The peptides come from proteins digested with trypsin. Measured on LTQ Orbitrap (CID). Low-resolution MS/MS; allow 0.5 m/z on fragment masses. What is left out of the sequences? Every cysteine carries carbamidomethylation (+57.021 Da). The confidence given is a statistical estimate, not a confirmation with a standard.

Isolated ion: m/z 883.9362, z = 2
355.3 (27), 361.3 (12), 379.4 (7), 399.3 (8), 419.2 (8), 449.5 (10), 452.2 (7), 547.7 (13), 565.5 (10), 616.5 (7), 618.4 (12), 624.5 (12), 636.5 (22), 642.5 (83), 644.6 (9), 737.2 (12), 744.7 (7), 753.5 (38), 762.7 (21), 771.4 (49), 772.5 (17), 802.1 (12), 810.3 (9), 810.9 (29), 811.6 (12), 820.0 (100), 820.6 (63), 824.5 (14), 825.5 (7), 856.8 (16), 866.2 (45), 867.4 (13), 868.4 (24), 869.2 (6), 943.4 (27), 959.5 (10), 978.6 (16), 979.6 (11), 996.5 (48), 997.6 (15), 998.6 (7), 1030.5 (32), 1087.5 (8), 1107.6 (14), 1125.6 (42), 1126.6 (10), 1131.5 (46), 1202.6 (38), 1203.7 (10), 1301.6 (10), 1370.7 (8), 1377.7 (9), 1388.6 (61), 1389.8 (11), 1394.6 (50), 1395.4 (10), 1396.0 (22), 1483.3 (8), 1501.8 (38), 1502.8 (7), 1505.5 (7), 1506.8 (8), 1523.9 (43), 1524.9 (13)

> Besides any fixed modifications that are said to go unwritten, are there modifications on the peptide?
No, there is none to report.

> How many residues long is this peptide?
The peptide is 17 residues long.

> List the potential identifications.
KHLSVATSGDEPGDEPK
Match probability: 99%

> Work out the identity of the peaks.
- 820.0: y16++
- 642.5: y6
- 1388.6: y14
- 1394.6: b14
- 771.4: y7
- 996.5: b10
- 1131.5: y11
- 1523.9: b15
- 1125.6: b11
- 1501.8: y15
- 1202.6: y12
- 1030.5: y10
- 810.9: b16++ or y16-H2O++
- 943.4: y9
- 355.3: y3-H2O
- 868.4: y8-H2O
- 636.5: b6
- 772.5: y7 isotope
- 978.6: b10-H2O
- 997.6: b10 isotope
- 1107.6: b11-H2O
- 824.5: b8
- 1524.9: b15 isotope
- 361.3: b3-H2O
- 618.4: b6-H2O
- 979.6: b10-H2O isotope
- 1126.6: b11 isotope
- 1203.7: y12 isotope
- 1301.6: y13
- 565.5: b5
- 1377.7: b14-NH3
- 1370.7: y14-H2O
- 1506.8: b15-NH3
- 379.4: b3
- 1502.8: y15 isotope
- 825.5: b8 isotope
- 869.2: y8-H2O isotope

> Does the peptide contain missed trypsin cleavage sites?
n = 1; after K1.

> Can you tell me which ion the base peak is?
The ion y16++ gives the peak at m/z 820.0; it corresponds to the last 16 residues (HLSVATSGDEPGDEPK), charge 2+.

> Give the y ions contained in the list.
y6, y7, y9, y10, y11, y12, y13, y14, y15 and y16.

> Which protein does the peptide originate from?
Nitrogenase molybdenum-iron protein alpha chain (GGE66_006888, A0A7X0A164, Rhizobium leguminosarum), residues 33 to 49.